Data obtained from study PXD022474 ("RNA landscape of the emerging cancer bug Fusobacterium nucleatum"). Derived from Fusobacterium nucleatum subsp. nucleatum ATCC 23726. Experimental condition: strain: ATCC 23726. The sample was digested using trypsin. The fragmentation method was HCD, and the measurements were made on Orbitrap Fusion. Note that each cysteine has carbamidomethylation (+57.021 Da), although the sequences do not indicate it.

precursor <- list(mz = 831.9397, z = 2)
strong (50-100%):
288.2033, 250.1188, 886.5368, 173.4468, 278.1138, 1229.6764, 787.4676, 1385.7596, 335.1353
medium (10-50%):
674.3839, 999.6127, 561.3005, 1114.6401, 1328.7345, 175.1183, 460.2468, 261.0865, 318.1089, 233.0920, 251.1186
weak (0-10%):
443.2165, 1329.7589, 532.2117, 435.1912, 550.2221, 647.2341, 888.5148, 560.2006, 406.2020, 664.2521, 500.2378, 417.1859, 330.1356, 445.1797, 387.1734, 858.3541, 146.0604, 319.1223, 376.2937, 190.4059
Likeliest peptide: NYGVDDIVLLTGDLR [99%]
Modified residues: none | Intensity explained: 81% | Cleavages seen: 12 of 14 | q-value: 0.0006 | Source protein: Heavy metal translocating P-type ATPase (HMPREF0397_1123, D5RD38) | Residues: 569-583 | Taxon: Fusobacterium nucleatum | Measured neutral mass: 1661.865 Da | Residues the ladder does not order: N1-Y2, G12-D13
Assigned peaks: 175.1183 (y1), 288.2033 (y2), 460.2468 (y4), 561.3005 (y5), 674.3839 (y6), 787.4676 (y7), 886.5368 (y8), 999.6127 (y9), 1114.6401 (y10), 1229.6764 (y11), 1328.7345 (y12), 1385.7596 (y13), 278.1138 (b2), 335.1353 (b3), 664.2521 (b6), 261.0865 (b2-NH3), 318.1089 (b3-NH3), 532.2117 (b5-NH3), 647.2341 (b6-NH3), 250.1188 (a2), 435.1912 (internal YGVD), 443.2165 (internal VDDI)